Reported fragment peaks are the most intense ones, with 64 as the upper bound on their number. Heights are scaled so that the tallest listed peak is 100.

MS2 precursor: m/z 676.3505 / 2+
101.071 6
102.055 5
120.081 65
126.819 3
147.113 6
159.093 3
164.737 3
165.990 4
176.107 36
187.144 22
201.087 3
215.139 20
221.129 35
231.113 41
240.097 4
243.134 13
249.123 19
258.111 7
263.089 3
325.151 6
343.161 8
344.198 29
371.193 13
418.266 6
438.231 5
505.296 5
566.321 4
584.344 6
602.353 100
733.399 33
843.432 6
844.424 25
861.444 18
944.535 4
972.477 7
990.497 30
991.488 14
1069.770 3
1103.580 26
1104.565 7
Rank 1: FTLEQMPSGTLK
Estimated confidence: confident, 99%
Modified residues: none
Elemental formula: C60H98N14O19S
Theoretical neutral mass: 1350.6853 Da
Share of listed intensity explained: 85%
Bond coverage: 8 of 11
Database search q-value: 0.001
Observed mass: 1350.686 Da
Order taken from the database: F1-T2, G9-L11
Interpreted peaks: 101.07 = imm Q; 102.06 = imm E; 120.08 = imm F; 147.11 = y1+; 187.14 = int(TL-CO); 215.14 = int(TL); 221.13 = a2+; 231.11 = b2-H2O+; 240.10 = int(EQ-H2O); 243.13 = int(LE); 249.12 = b2+; 258.11 = int(EQ); 343.16 = int(PSGT); 344.20 = b3-H2O+; 371.19 = int(LEQ); 418.27 = y4+; 505.30 = y5+; 584.34 = y6-H2O+; 602.35 = y6+; 733.40 = y7+; 843.43 = y8-H2O+; 844.42 = y8-NH3+; 861.44 = y8+; 972.48 = y9-H2O+; 990.50 = y9+; 1103.58 = y10+

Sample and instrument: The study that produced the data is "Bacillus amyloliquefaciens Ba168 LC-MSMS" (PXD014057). The sample under study is from Bacillus amyloliquefaciens. Shotgun proteomic profiling of the secreted proteins of the biocontrol strain Bacillus amyloliquefaciens Ba168 to identify antimicrobial proteins active against apple blue mold (Penicillium expansum). A single culture supernatant protein sample was analysed; no comparative groups. Sample conditions: strain: Ba168 (CGMCC 6462); material: culture supernatant proteins; medium: inorganic nitrogen medium (glucose, ammonium sulfate); time: 72 h; extract: ammonium sulfate precipitate, tryptic digest. Digestion protease: trypsin. Instrument: Q Exactive.